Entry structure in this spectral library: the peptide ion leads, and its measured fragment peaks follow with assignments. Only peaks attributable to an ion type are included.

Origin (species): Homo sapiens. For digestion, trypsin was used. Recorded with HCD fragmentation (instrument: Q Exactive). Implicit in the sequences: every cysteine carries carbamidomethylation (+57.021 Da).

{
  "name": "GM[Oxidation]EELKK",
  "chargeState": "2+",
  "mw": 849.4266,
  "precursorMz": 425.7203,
  "msms": [[102.055, 2, "immonium E"], [129.102, 100, "y(1)-18"], [130.086, 31, "y(1)-17"], [141.065, 44, "b(2)-64"], [147.113, 54, "y(1)"], [205.064, 27, "b(2)"], [257.197, 3, "y(2)-18"], [258.180, 3, "y(2)-17"], [270.108, 12, "b(3)-64"], [275.208, 22, "y(2)"], [314.686, 4, "y(5)-18(2+)"], [323.691, 2, "y(5)(2+)"], [334.106, 7, "b(3)"], [365.209, 11, "y(6)-64(2+)"], [372.176, 11, "internal-EEL"], [388.291, 18, "y(3)"], [393.720, 71, "precursor-64(2+)"], [397.207, 6, "y(6)(2+)"], [399.150, 9, "b(4)-64"], [445.140, 2, "b(4)-18"], [463.149, 6, "b(4)"], [499.322, 4, "y(4)-18"], [500.270, 3, "internal-EELK"], [512.233, 14, "b(5)-64"], [517.334, 19, "y(4)"], [628.364, 15, "y(5)-18"], [646.375, 77, "y(5)"]]
}
Assignment confidence: 99%

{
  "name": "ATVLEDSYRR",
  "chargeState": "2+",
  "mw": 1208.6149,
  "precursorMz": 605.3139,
  "msms": [[112.087, 16, "immonium R-17"], [136.075, 39, "immonium Y"], [145.097, 23, "a(2)"], [155.081, 14, "b(2)-18"], [173.092, 40, "b(2)"], [173.128, 29, "internal-TV-28"], [175.119, 97, "y(1)"], [185.165, 12, "internal-VL-28"], [201.123, 22, "internal-TV"], [213.159, 12, "internal-VL"], [254.149, 100, "b(3)-18"], [272.160, 23, "b(3)"], [348.674, 29, "y(5)(2+)"], [469.738, 29, "y(7)(2+)"], [519.271, 37, "y(8)(2+)"], [564.288, 18, "y(4)-17"], [569.796, 19, "y(9)(2+)"], [581.314, 42, "y(4)"], [596.309, 44, "precursor-18(2+)"], [679.314, 33, "y(5)-17"], [696.343, 18, "y(5)"], [808.355, 72, "y(6)-17"], [825.381, 21, "y(6)"], [920.453, 10, "y(7)-18"], [921.441, 73, "y(7)-17"], [938.464, 26, "y(7)"], [1020.513, 25, "y(8)-17"], [1035.508, 30, "b(9)"]]
}
Assignment confidence: 99%

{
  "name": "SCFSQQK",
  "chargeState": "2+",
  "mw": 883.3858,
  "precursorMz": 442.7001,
  "msms": [[101.071, 15, "immonium Q"], [120.081, 29, "immonium F"], [129.102, 39, "y(1)-18"], [130.086, 16, "y(1)-17"], [147.112, 23, "y(1)"], [220.075, 18, "a(2)"], [248.069, 40, "b(2)"], [257.160, 14, "y(2)-18"], [258.144, 22, "y(2)-17"], [275.171, 18, "y(2)"], [344.156, 6, "internal-SQQ"], [385.218, 11, "y(3)-18"], [386.204, 9, "y(3)-17"], [399.182, 6, "y(6)(2+)"], [403.229, 6, "y(3)"], [473.235, 6, "y(4)-17"], [490.261, 51, "y(4)"], [491.223, 7, "internal-FSQQ"], [619.318, 9, "y(5)-18"], [620.302, 10, "y(5)-17"], [637.328, 100, "y(5)"], [797.358, 7, "y(6)"]]
}
Assignment confidence: 99%

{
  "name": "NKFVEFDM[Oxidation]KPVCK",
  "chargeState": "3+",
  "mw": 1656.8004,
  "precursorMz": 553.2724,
  "msms": [[120.081, 28, "immonium F"], [129.102, 100, "y(1)-18"], [130.086, 13, "y(1)-17"], [147.112, 29, "y(1)"], [226.118, 20, "b(2)-17"], [243.145, 13, "b(2)"], [307.143, 26, "y(2)"], [357.701, 9, "y(6)-64(2+)"], [389.700, 11, "y(6)(2+)"], [390.214, 14, "b(3)"], [503.264, 59, "y(4)"], [585.266, 10, "y(9)(2+)"], [602.804, 7, "y(10)-64(2+)"], [631.357, 9, "y(5)"], [634.801, 11, "y(10)(2+)"], [676.333, 10, "b(11)(2+)"], [708.339, 10, "y(11)(2+)"], [778.393, 8, "y(6)"], [1105.531, 10, "y(9)-64"], [1169.528, 8, "y(9)"]]
}
Assignment confidence: 99%

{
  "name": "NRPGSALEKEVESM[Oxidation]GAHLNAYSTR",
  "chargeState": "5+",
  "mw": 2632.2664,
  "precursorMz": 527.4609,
  "msms": [[102.055, 18, "immonium E"], [110.071, 28, "immonium H"], [136.075, 80, "immonium Y"], [175.119, 17, "y(1)"], [254.124, 14, "b(2)-17"], [266.124, 9, "internal-GAH"], [271.151, 21, "b(2)"], [276.166, 11, "y(2)"], [363.198, 100, "y(3)"], [425.225, 15, "b(4)"], [481.245, 19, "y(8)(2+)"], [484.261, 6, "a(5)"], [494.246, 21, "b(5)-18"], [512.256, 27, "b(5)"], [532.776, 15, "b(10)-18(2+)"], [536.765, 6, "y(10)-17(2+)"], [541.782, 32, "b(10)(2+)"], [545.274, 34, "y(10)(2+)"], [555.300, 16, "a(6)"], [583.293, 54, "b(6)"], [586.792, 6, "y(11)-64(2+)"], [591.316, 19, "b(11)(2+)"], [597.297, 22, "y(5)"], [603.623, 5, "y(16)(3+)"], [603.955, 15, "b(17)(3+)"], [618.791, 13, "y(11)(2+)"], [630.309, 15, "y(12)-64(2+)"], [655.836, 9, "b(12)(2+)"], [662.306, 20, "y(12)(2+)"], [668.382, 6, "a(7)"], [679.664, 20, "b(19)(3+)"], [696.377, 19, "b(7)"], [703.343, 8, "b(20)(3+)"], [711.339, 39, "y(6)"], [717.821, 6, "y(13)-18(2+)"], [726.826, 6, "y(13)(2+)"], [727.326, 7, "y(13)(2+)+i"], [744.363, 5, "y(14)-64(2+)"], [776.361, 6, "y(14)(2+)"], [824.424, 30, "y(7)"], [825.420, 46, "b(8)"], [831.877, 5, "y(15)-18(2+)"], [840.884, 8, "y(15)(2+)"], [905.433, 6, "b(17)(2+)"], [953.511, 6, "b(9)"], [961.484, 12, "y(8)"], [1089.537, 5, "y(10)"]]
}
Assignment confidence: 99%